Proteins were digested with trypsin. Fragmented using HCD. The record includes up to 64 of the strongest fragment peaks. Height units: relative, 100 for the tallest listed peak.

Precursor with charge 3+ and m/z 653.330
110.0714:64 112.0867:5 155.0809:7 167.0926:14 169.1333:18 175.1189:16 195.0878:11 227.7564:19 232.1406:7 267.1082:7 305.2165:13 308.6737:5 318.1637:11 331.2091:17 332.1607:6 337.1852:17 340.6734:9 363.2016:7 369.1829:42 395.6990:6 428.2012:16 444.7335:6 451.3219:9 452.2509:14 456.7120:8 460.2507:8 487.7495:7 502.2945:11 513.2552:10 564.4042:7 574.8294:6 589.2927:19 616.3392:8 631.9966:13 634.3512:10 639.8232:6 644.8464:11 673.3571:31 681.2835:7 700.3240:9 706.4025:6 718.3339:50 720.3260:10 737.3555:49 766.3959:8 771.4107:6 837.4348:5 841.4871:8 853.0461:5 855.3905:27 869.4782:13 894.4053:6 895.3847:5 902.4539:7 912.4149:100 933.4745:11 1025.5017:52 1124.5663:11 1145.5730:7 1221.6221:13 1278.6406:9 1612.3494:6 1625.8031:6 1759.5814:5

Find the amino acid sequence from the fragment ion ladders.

Precursor m/z = 653.330, charge = 3+, neutral mass = 1956.968 Da.

y ladder from the C-terminus, baseline water + proton = 19.018:
y1 175.1189: +156.1011 = R
y2 232.1406: +57.0217 = G
y3 331.2091: +99.0685 = V
y4 460.2507: +129.0416 = E
y5 589.2927: +129.0420 = E
y6 718.3339: +129.0412 = E
y7 855.3905: +137.0566 = H
y8 912.4149: +57.0244 = G
y9 1025.5017: +113.0868 = L/I
y10 1124.5663: +99.0646 = V
y11 1221.6221: +97.0558 = P
y12 1278.6406: +57.0185 = G
Delta (MH+ - last y): 679.33 = an unread stretch

b ladder from the N-terminus, baseline proton = 1.007:
b1 452.2509: +451.2436 = M(+15.99) with the terminal +304.21
b ion 737.3555: +285.1046 = an unread stretch
b ion 933.4745: +196.1190 = a gap (could be P + V, in either order)

Given the precursor mass, the b ion at 452.2509 and the y ion at 1278.6406 break bonds that are 228.09 apart: a gap (could be D + L/I, or E + V, or M + P, or N + N, in either order)

What the steps support is (tmtpro)-M(ox)[228.09 Da]GPVLGHEEEVGR; they leave the rest open. L = Leu or Ile.

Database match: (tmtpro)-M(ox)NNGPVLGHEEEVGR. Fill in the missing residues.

228.09: NN, 228.086 by calculation
The peptide's calculated mass is 1956.965 Da.

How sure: 99%
Fragment ions: immonium H at 110.0714, immonium R-NH3 at 112.0867, int. GP at 155.0809, int. GH-CO at 167.0926, y1 at 175.1189, int. GH at 195.0878, y2 at 232.1406, int. HE at 267.1082, cleaved tag at 305.2165, y3 at 331.2091, y7 2+ at 428.2012, b1 at 452.2509, y8 2+ at 456.7120, y4 at 460.2507, b2-CH4SO at 502.2945, y9 2+ at 513.2552, y5 at 589.2927, b3-CH4SO at 616.3392, prec-CH4SO 3+ at 631.9966, y12 2+ at 639.8232, b4-CH4SO at 673.3571, y6-H2O at 700.3240, y6 at 718.3339, b4-NH3 at 720.3260, b4 at 737.3555, y7 at 855.3905, b6-CH4SO at 869.4782, y8-H2O at 894.4053, y8-NH3 at 895.3847, y8 at 912.4149, b6 at 933.4745, y9 at 1025.5017, y10 at 1124.5663, y11 at 1221.6221, y12 at 1278.6406